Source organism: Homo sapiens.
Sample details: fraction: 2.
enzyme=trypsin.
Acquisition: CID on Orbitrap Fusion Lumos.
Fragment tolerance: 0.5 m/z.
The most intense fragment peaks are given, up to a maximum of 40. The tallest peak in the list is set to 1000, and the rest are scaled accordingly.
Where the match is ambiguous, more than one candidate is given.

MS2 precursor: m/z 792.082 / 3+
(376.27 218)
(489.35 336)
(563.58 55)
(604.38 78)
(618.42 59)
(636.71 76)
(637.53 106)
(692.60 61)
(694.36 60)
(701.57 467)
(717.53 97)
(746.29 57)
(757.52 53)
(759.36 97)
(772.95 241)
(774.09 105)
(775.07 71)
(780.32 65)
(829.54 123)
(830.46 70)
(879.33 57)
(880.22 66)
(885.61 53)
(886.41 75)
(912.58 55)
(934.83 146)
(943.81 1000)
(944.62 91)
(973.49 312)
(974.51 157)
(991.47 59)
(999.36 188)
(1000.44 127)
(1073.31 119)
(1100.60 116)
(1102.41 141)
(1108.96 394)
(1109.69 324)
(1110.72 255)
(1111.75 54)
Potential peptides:
- [TMT6plex]-MQQQLDEYQELLDIK[TMT6plex] plus a sodium ion in place of a proton (+21.982 Da), site not determined (prob. 90%)
Protein match: Prelamin-A/C (LMNA, P02545); Position in protein: 352-366
Peak identities:
mz,ion
943.81,y13²⁺ or b13²⁺
701.57,y9²⁺
489.35,y2
1109.69,y7
973.49,b6
1110.72,y7 isotope
772.95,b10²⁺
376.27,y1
974.51,b6 isotope
1102.41,b7
829.54,b11²⁺
759.36,y10²⁺
717.53,y4
604.38,y3
636.71,y8²⁺
879.33,y12²⁺